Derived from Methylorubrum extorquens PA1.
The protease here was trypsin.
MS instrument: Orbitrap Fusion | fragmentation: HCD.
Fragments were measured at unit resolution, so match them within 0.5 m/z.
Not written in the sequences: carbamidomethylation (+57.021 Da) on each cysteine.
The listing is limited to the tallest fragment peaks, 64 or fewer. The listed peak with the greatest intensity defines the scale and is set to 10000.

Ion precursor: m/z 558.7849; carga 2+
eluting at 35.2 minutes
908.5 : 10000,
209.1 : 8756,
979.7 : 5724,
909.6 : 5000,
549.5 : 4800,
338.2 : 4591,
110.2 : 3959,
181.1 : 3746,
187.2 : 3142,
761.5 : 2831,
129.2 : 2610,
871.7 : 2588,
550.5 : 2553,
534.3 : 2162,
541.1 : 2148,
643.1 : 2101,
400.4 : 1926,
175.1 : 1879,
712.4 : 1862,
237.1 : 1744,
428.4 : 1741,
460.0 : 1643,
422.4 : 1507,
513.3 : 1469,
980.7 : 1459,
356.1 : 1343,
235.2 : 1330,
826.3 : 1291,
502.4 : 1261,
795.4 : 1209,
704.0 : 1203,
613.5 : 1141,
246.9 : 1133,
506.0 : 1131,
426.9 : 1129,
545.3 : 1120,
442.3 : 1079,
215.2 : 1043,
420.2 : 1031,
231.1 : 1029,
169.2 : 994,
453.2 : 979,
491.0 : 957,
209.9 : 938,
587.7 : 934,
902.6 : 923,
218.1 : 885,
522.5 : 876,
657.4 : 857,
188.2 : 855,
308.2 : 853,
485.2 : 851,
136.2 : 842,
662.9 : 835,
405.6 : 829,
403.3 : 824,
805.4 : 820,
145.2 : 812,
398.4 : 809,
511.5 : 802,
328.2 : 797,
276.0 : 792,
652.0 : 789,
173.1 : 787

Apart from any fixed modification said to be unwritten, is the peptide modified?
No, nothing to report.

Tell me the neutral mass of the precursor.
1115.555 Da, where the mass equals 2 times (m/z − 1.00728).

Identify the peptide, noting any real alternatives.
- HAFQVEVMR - 99%

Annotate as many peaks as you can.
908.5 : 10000 y(7),
209.1 : 8756 b(2),
979.7 : 5724 y(8),
909.6 : 5000 y(7) 13C,
549.5 : 4800 precursor-H2O^2,
338.2 : 4591 b(3)-H2O,
110.2 : 3959 ?,
181.1 : 3746 a(2),
187.2 : 3142 ?,
761.5 : 2831 y(6),
129.2 : 2610 ?,
871.7 : 2588 ?,
550.5 : 2553 ?,
534.3 : 2162 y(4),
541.1 : 2148 ?,
643.1 : 2101 ?,
400.4 : 1926 ?,
175.1 : 1879 y(1),
712.4 : 1862 b(6),
237.1 : 1744 ?,
428.4 : 1741 ?,
460.0 : 1643 ?,
422.4 : 1507 ?,
513.3 : 1469 ?,
980.7 : 1459 y(8) 13C,
356.1 : 1343 b(3),
235.2 : 1330 ?,
826.3 : 1291 ?,
502.4 : 1261 ?,
795.4 : 1209 ?,
704.0 : 1203 ?,
613.5 : 1141 ?,
246.9 : 1133 ?,
506.0 : 1131 ?,
426.9 : 1129 ?,
545.3 : 1120 ?,
442.3 : 1079 ?,
215.2 : 1043 ?,
420.2 : 1031 ?,
231.1 : 1029 ?,
169.2 : 994 ?,
453.2 : 979 ?,
491.0 : 957 ?,
209.9 : 938 ?,
587.7 : 934 ?,
902.6 : 923 ?,
218.1 : 885 ?,
522.5 : 876 ?,
657.4 : 857 ?,
188.2 : 855 ?,
308.2 : 853 ?,
485.2 : 851 ?,
136.2 : 842 ?,
662.9 : 835 ?,
405.6 : 829 ?,
403.3 : 824 ?,
805.4 : 820 ?,
145.2 : 812 ?,
398.4 : 809 ?,
511.5 : 802 ?,
328.2 : 797 a(3),
276.0 : 792 ?,
652.0 : 789 ?,
173.1 : 787 ?